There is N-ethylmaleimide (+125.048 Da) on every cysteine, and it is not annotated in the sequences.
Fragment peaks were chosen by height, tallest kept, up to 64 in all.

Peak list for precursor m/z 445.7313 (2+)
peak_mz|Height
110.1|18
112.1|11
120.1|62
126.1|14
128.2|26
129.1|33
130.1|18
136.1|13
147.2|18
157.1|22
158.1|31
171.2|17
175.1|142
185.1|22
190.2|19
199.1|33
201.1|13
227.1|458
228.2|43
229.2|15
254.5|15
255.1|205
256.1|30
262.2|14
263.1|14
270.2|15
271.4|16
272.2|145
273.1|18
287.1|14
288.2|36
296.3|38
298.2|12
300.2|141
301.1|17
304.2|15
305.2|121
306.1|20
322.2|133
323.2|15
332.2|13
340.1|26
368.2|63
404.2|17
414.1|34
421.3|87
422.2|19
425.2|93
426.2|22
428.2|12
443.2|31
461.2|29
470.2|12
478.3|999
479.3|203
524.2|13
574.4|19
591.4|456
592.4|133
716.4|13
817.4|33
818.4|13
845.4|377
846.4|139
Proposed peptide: CALGVFR
Estimated confidence: secure
Modified residues: only the fixed ones
Formula: C40H63N11O10S
Calculated mass: 889.4480 Da
Precursor mass error: +0.0 ppm
Matched intensity: 56%
Neutral mass: 889.448 Da
Residues whose order the peaks leave open: C1-A2
Fragment annotation: 175.1 (y1 +R); 322.2 (y2 +F); 421.3 (y3 +V); 478.3 (y4 +G); 591.4 (y5 +L); 296.3 (y5++); 300.2 (b2 +CA); 157.1 (y1-H2O); 158.1 (y1-NH3); 305.2 (y2-NH3); 461.2 (y4-NH3); 272.2 (a2); 120.1 (F immonium); 422.2 (y3 13C); 479.3 (y4 13C); 592.4 (y5 13C)

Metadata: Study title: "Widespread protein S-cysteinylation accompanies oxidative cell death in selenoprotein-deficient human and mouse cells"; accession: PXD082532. Organisms in this study: Homo sapiens and Mus musculus. Sample conditions: extract: in-gel tryptic digest. Digestion protease: trypsin. Spectra were recorded on Orbitrap Fusion Lumos using HCD fragmentation. The fragment scans are low resolution (about ±0.5 m/z).